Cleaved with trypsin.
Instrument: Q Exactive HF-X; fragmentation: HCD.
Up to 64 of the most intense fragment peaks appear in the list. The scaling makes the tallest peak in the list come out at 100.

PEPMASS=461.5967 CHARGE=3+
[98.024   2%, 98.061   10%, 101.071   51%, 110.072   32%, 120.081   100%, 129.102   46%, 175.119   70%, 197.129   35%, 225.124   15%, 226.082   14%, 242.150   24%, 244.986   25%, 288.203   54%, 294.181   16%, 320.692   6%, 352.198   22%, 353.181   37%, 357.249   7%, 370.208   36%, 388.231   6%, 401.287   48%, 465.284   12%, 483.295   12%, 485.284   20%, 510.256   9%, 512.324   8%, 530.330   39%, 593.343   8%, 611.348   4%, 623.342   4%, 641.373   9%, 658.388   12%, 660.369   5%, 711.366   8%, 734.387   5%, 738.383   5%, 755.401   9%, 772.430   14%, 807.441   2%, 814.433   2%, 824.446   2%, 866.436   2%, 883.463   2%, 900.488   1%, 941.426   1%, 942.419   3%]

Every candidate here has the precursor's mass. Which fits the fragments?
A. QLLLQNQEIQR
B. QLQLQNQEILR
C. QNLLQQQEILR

B
Count of matched b and y ions: 2 for A, 11 for B and 5 for C.

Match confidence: firm
Peak labels: {"a1": 101.071, "y1": 175.119, "b2-NH3": 225.124, "b2": 242.150, "y2": 288.203, "y5-H2O++": 320.692, "b3-H2O": 352.198, "b3-NH3": 353.181, "b3": 370.208, "y3": 401.287, "b4-H2O": 465.284, "b4": 483.295, "y4-H2O": 512.324, "y4": 530.330, "b5-H2O": 593.343, "b5": 611.348, "y5": 658.388, "y6-NH3": 755.401, "y6": 772.430, "y7-NH3": 883.463, "y7": 900.488}